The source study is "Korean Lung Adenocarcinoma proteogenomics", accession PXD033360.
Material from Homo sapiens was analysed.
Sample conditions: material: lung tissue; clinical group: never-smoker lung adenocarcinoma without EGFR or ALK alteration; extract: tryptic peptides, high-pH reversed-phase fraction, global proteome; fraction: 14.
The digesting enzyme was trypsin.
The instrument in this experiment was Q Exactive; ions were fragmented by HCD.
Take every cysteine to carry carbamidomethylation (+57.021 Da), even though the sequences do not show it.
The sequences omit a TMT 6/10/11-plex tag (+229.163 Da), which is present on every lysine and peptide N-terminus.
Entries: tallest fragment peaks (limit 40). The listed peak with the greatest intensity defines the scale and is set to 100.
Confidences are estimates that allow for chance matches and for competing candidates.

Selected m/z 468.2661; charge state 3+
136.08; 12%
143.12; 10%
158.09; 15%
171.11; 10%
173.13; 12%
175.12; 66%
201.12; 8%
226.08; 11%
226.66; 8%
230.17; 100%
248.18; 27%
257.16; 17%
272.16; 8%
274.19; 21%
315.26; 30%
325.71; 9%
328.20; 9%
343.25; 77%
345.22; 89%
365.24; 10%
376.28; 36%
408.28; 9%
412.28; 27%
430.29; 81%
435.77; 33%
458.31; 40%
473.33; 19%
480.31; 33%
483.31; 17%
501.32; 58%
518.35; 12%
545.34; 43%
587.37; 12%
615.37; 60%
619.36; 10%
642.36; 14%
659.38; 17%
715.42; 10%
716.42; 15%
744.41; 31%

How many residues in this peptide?
11 residues in total.

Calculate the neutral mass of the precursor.
It comes to 1401.776 Da, via (m/z − 1.00728) × 3.

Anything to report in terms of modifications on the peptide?
No, there is none to report.

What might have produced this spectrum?
1) ISANENSLAVR, probability 0.99

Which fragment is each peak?
230.17 whole tag | 345.22 y3 | 430.29 b2 | 343.25 b1 | 175.12 y1 | 615.37 b4 | 501.32 b3 | 545.34 y5 | 458.31 y4 | 744.41 b5 | 315.26 a1 | 412.28 b2-H2O | 274.19 y2 | 473.33 a3 | 257.16 y2-NH3 | 483.31 b3-H2O | 659.38 y6 | 158.09 y1-NH3 | 716.42 a5 | 642.36 y6-NH3 | 173.13 internal SL-CO | 587.37 a4 | 143.12 internal AV-CO | 171.11 internal AV | 328.20 y3-NH3 | 201.12 internal SL | 272.16 internal SLA

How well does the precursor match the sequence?
The calculated m/z is 468.2666, so the error is -1.0 ppm.

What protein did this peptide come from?
LIM domain and actin-binding protein 1 (LIMA1, Q9UHB6), residues 325 to 335.